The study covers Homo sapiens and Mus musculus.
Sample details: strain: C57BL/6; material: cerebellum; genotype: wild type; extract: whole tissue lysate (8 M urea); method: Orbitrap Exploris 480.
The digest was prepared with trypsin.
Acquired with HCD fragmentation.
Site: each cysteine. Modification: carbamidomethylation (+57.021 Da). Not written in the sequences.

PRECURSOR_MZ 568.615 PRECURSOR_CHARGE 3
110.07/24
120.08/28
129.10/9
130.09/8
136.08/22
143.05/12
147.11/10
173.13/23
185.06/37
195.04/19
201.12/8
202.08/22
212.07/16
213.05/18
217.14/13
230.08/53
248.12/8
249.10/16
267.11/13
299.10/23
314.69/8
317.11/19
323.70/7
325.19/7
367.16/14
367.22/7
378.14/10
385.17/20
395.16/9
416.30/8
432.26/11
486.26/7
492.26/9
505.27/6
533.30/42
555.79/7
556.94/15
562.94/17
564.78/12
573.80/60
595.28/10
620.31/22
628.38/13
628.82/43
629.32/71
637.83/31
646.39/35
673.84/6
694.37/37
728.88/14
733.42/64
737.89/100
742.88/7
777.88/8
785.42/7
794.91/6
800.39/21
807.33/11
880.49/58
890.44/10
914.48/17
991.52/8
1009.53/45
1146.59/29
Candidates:
#1 DNSIQHEFSLTREK, 99%
PTMs: none
Molecular formula: C72H114N22O26
Calculated monoisotopic mass: 1702.8275 Da
Cleavages seen: 12 of 13
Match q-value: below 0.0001
From protein: Thy-1 membrane glycoprotein (Thy1, P01831)
Neutral mass: 1702.823 Da
Stretches of unproven order: R12-E13
Peak identities: 147.11 [y1], 432.26 [y3], 533.30 [y4], 646.39 [y5], 323.70 [y5^2], 733.42 [y6], 367.22 [y6^2], 880.49 [y7], 1009.53 [y8], 505.27 [y8^2], 1146.59 [y9], 573.80 [y9^2], 637.83 [y10^2], 694.37 [y11^2], 737.89 [y12^2], 492.26 [y12^3], 794.91 [y13^2], 230.08 [b2], 317.11 [b3], 129.10 [y1-18], 130.09 [y1-17], 628.38 [y5-18], 314.69 [y5-18^2], 991.52 [y8-18], 628.82 [y10-18^2], 629.32 [y10-17^2], 728.88 [y12-18^2], 212.07 [b2-18], 213.05 [b2-17], 299.10 [b3-18], 807.33 [b7-17], 202.08 [a2], 562.94 [precursor-17^3], 173.13 [internal SI-28], 201.12 [internal SI], 249.10 [internal HE-18], 267.11 [internal HE], 110.07 [immonium H], 120.08 [immonium F]